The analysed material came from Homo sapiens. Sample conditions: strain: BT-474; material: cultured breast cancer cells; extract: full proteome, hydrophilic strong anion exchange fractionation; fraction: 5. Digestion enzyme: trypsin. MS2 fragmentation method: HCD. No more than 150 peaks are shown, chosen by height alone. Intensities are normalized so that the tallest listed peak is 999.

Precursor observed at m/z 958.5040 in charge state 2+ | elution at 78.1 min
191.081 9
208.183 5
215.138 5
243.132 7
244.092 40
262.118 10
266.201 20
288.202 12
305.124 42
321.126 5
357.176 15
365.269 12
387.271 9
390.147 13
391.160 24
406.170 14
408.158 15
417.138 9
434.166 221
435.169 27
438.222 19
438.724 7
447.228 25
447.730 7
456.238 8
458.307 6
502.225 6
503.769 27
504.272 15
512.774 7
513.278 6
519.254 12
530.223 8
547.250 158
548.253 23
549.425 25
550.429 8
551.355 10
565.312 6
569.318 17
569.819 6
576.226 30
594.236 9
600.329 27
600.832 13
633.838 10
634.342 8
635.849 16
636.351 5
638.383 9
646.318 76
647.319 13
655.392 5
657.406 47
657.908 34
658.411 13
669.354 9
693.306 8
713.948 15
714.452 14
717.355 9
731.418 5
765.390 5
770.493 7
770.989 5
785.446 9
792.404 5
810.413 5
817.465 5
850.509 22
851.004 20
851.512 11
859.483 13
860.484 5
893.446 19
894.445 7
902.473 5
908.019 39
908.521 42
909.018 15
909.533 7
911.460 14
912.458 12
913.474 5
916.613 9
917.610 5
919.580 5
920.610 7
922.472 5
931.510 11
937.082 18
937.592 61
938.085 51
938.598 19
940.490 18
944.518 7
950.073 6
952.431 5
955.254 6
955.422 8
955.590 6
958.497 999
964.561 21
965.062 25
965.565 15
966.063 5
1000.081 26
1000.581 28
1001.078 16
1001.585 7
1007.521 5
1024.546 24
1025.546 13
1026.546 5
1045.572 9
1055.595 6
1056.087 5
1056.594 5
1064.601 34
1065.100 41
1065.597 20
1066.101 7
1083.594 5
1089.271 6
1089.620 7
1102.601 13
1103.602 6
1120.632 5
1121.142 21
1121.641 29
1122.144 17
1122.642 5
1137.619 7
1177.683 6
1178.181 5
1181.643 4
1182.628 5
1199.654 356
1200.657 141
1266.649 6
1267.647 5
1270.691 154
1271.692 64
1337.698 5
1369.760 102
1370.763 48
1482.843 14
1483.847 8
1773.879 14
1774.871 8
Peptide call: [Carbamyl]-FNEIVAPGSVQC[Carbamidomethyl]LAVLR 99%
Modified residues: carbamylation on the N-terminus and carbamidomethylation on C12
Calculated mass: 1914.9986 Da
Cleavages seen: 13 of 16
From protein: Serine/threonine-protein kinase MRCK beta (CDC42BPB, Q9Y5S2)
Position in protein: 1367-1383
Residues the ladder does not order: S9-V10, C12-L13, L16-R17
Ions assigned: 288.20 = y2 | 387.27 = y3 | 458.31 = y4 | 731.42 = y6 | 859.48 = y7 | 1045.57 = y9 | 1102.60 = y10 | 1199.65 = y11 | 600.33 = y11^2+ | 1270.69 = y12 | 635.85 = y12^2+ | 1369.76 = y13 | 1482.84 = y14 | 191.08 = b1 | 305.12 = b2 | 434.17 = b3 | 547.25 = b4 | 646.32 = b5 | 717.36 = b6 | 1181.64 = y11-H2O | 1182.63 = y11-NH3 | 417.14 = b3-NH3 | 530.22 = b4-NH3 | 406.17 = a3 | 519.25 = a4 | 215.14 = internal-EI-CO | 243.13 = internal-EI | 244.09 = internal-NE | 357.18 = internal-NEI | 435.17 = b3 13C | 548.25 = b4 13C | 600.83 = y11^2+ 13C | 636.35 = y12^2+ 13C | 647.32 = b5 13C | 860.48 = y7 13C | 1103.60 = y10 13C | 1200.66 = y11 13C | 1271.69 = y12 13C | 1370.76 = y13 13C | 1483.85 = y14 13C